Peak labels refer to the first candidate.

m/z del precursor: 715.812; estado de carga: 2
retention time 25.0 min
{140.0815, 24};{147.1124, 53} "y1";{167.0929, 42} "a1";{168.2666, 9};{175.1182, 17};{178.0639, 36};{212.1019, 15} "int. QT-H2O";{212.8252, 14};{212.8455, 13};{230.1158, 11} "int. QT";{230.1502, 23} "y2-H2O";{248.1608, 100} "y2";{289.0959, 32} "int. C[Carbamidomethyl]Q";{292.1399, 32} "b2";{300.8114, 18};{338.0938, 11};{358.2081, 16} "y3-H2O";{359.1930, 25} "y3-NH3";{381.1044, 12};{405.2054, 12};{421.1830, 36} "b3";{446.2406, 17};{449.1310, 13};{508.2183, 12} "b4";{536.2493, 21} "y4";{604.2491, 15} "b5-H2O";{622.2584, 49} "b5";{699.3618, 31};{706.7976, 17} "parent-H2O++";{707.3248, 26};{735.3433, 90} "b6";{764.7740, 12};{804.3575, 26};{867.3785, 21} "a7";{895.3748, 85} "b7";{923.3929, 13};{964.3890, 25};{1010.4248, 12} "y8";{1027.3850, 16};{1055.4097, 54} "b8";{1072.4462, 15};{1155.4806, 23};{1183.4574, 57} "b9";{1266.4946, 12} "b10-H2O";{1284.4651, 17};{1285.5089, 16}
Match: [Carbamidomethyl]-HPESNLC[Carbamidomethyl]C[Carbamidomethyl]QTK
Assignment confidence: 70%
Other possibilities: none close
Precursor neutral mass: 1429.609 Da

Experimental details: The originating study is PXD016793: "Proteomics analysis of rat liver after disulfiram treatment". The material is from Rattus norvegicus. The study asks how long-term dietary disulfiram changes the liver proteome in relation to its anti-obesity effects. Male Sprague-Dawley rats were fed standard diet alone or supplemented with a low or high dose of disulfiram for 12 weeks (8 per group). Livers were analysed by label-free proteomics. The sample: strain: Sprague-Dawley; material: liver; treatment: disulfiram; dose: 100 mg/kg body weight; medium: standard diet; time: 12 weeks. Digestion enzyme: trypsin. Which instrument and fragmentation? Q Exactive and HCD.